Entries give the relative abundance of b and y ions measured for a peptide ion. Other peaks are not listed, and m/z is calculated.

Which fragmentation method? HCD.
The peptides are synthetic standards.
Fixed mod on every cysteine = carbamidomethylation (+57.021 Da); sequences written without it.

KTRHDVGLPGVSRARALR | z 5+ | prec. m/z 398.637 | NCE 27
175.1190   106 = y1
248.1647   30 = y6^3
262.1586   76 = b4^2
288.2030   30 = y2
293.6928   30 = y5^2
319.6721   151 = b5^2
361.5562   1000 = y10^3
369.2063   76 = b6^2
397.7170   45 = b7^2
415.2594   30 = y7^2
418.2581   606 = y12^3
451.2809   561 = y13^3
454.2591   121 = b8^2
489.6232   212 = y14^3
493.3043   121 = y9^2
531.2961   30 = b10^2
535.3095   45 = y15^3
541.8307   879 = y10^2
626.8835   106 = y12^2

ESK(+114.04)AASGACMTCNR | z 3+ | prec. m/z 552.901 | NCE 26
175.1190   40 = y1
217.0819   20 = b2
225.0999   20 = y3^2
275.6237   90 = y4^2
289.1619   70 = y2
341.1440   120 = y5^2
408.6960   40 = b8^2
421.1593   410 = y6^2
449.1925   300 = y3
456.6779   50 = y7^2
459.2198   20 = b3
485.1886   40 = y8^2
488.7113   70 = b9^2
528.7046   70 = y9^2
530.2569   20 = b4
550.2402   1000 = y4
601.2940   40 = b5
681.2807   850 = y5
688.3260   30 = b6
720.8107   120 = y12^2
745.3475   60 = b7
764.3267   30 = y13^2
816.3846   150 = b8
841.3113   600 = y6
912.3484   50 = y7
969.3699   30 = y8
976.4153   110 = b9
1056.4020   20 = y9

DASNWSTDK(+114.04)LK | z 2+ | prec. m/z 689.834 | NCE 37
147.1128   230 = y1
187.0713   580 = b2
260.1969   150 = y2
274.1034   160 = b3
388.1463   70 = b4
502.3347   330 = y3
574.2256   80 = b5
617.3617   200 = y4
718.4094   400 = y5
805.4414   1000 = y6
991.5207   400 = y7
1105.5636   120 = y8
1192.5957   40 = y9

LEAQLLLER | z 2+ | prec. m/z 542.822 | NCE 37
175.1190   280 = y1
243.1339   640 = b2
304.1616   110 = y2
314.1711   80 = b3
417.2456   260 = y3
442.2296   50 = b4
530.3297   440 = y4
555.3137   30 = b5
643.4138   540 = y5
771.4723   260 = y6
842.5094   1000 = y7
971.5520   250 = y8

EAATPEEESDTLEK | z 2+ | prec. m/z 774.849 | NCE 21
147.1128   20 = y1
201.0870   70 = b2
272.1241   120 = b3
276.1554   20 = y2
373.1718   440 = b4
389.2395   10 = y3
490.2871   20 = y4
588.7670   660 = y10^2
605.3141   20 = y5
639.2908   200 = y11^2
674.8094   60 = y12^2
692.3461   40 = y6
728.3098   10 = b7
821.3887   50 = y7
950.4313   50 = y8
1079.4739   20 = y9
1176.5266   1000 = y10
1277.5743   90 = y11
1348.6115   40 = y12

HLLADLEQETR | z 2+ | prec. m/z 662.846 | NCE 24
175.1190   20 = y1
251.1503   870 = b2
276.1666   100 = y2
364.2343   170 = b3
405.2092   10 = y3
435.2714   90 = b4
533.2678   50 = y4
550.2984   90 = b5
594.3170   40 = y10^2
662.3104   170 = y5
775.3945   130 = y6
792.4250   40 = b7
890.4214   130 = y7
920.4836   10 = b8
961.4585   350 = y8
1049.5262   50 = b9
1074.5426   1000 = y9
1187.6266   200 = y10

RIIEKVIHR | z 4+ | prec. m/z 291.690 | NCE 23
156.5926   54 = y2^2
175.1190   179 = y1
213.1346   18 = y3^2
261.1608   18 = y6^3
262.6688   71 = y4^2
270.1924   1000 = b2
298.8555   54 = y7^3
312.1779   357 = y2
326.7163   322 = y5^2
336.5502   36 = y8^3
370.2449   71 = b6^2
383.2765   250 = b3
391.2376   357 = y6^2
425.2619   447 = y3
447.7796   89 = y7^2
512.3191   54 = b4
524.3303   447 = y4
640.4141   36 = b5
652.4253   54 = y5